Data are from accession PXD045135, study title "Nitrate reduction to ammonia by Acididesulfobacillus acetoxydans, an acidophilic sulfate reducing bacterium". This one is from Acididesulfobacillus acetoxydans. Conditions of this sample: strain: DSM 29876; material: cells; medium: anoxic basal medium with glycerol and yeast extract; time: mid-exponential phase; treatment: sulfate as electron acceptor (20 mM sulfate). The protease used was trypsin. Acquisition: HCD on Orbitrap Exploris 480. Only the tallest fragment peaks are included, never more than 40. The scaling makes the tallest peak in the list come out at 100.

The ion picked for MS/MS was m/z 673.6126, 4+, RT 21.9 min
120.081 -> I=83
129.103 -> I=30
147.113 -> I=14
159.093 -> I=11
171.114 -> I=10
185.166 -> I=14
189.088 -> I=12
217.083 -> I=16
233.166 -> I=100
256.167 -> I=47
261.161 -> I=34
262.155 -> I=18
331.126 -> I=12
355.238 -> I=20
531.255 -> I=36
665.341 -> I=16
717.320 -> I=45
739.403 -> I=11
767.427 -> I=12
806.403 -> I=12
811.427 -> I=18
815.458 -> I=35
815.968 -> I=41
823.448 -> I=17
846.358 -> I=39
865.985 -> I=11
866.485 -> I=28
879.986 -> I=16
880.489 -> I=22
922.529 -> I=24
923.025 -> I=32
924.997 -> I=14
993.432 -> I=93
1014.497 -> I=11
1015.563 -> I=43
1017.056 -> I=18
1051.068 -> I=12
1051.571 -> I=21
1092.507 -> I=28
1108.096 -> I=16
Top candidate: FLSENAGELTPHQLKDVKEHLASK (fairly high)
Theoretical neutral mass: 2690.4028 Da
Precursor mass error: +6.9 ppm
Intensity explained: 43%
Cleavages seen: 8 of 23
From protein: Uncharacterized protein (DEACI_2462, A0A8S0VXD1)
Taxon: Acididesulfobacillus acetoxydans
Precursor neutral mass: 2690.421 Da
Stretches of unproven order: F1-L2, S3-E4, G7-E8, P11-S23
Peaks accounted for:
  147.113 y1
  815.458 y14++
  865.985 y15++
  922.529 y16++
  1015.563 y18++
  1051.068 y19++
  1108.096 y20++
  261.161 b2
  129.103 y1-H2O
  233.166 a2
  331.126 internal SEN
  120.081 imm F
  923.025 y16++ iso1
  1051.571 y19++ iso1
Likely interfering peptide: AALVFEGEPGDSR [z=2] - b3 256.167, b4 355.238, y5 531.255, y7 717.320, y8 846.358, y9 993.432